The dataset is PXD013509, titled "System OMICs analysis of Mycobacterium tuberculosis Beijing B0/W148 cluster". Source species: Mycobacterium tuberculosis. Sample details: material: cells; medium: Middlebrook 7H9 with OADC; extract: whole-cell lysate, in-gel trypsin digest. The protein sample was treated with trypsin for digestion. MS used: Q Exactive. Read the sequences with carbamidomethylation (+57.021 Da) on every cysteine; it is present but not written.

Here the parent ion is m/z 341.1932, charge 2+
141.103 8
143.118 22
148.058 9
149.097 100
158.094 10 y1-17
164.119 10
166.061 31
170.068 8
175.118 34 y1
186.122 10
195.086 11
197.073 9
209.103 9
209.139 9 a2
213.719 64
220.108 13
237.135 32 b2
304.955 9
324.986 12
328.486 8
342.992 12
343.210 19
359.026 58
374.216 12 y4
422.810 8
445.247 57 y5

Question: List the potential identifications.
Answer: VHAAGAR
Posterior probability: 0.90